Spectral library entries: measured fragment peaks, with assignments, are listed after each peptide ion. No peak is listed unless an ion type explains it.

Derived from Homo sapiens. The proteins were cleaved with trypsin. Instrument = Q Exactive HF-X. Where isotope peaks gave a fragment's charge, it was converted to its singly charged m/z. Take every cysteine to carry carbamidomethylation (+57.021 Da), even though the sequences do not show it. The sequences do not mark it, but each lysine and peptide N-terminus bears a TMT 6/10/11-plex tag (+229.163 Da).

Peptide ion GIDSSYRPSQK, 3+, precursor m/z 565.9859
101.07	6	imm. Q
112.09	14	imm. R-NH3
136.08	66	imm. Y
230.17	83	cleaved tag
287.19	12	b1
372.28	11	a2
376.28	29	y1
400.28	12	b2
504.33	16	y2
515.30	61	b3
591.37	21	y3
602.33	15	b4
661.37	10	a5
688.42	100	y4
689.37	40	b5
852.43	7	b6
991.51	6	b7-NH3
992.51	6	b7-NH3 isotope
1008.53	25	b7
1181.65	93	y8
1296.67	14	y9
1409.76	5	y10
Chance of being right: 99%

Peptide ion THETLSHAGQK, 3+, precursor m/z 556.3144
110.07	100	imm. H
181.11	5	internal HA-CO
197.10	9	internal SH-CO
209.10	8	internal HA
225.10	8	internal SH
230.17	35	cleaved tag
234.64	4	b2++
331.22	5	b1
376.28	29	y1
385.23	6	y5++
449.74	4	b6++
468.28	16	b2
487.31	4	y2-NH3
504.33	10	y2
550.64	4	p-NH3+++
561.36	78	y3
597.32	33	b3
632.39	80	y4
670.37	4	a4
680.36	34	b4-H2O
698.37	57	b4
769.45	9	y5
793.44	3	b5-H2O
811.45	16	b5
856.48	6	y6
880.47	25	b6-H2O
898.48	13	b6
1007.55	18	a7
1035.54	7	b7
1106.58	4	b8
Chance of being right: 99%

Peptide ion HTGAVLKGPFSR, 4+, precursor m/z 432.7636
110.07	16	imm. H
112.09	7	imm. R-NH3
120.08	15	imm. F
158.09	20	y1-NH3
175.12	100	y1
184.12	14	b1++
225.64	18	b2-H2O++
230.17	83	cleaved tag
234.64	9	b2++
339.23	10	a1
367.23	30	b1
409.22	7	y3
506.27	7	y4
507.29	27	b3-H2O
525.30	49	b3
563.30	23	y5
568.34	15	a4
578.33	10	b4-H2O
596.34	49	b4
667.41	8	a5
695.40	10	b5
920.55	54	y6
1033.64	62	y7
1132.71	23	y8
1203.74	15	y9
1260.76	12	y10
Chance of being right: 99%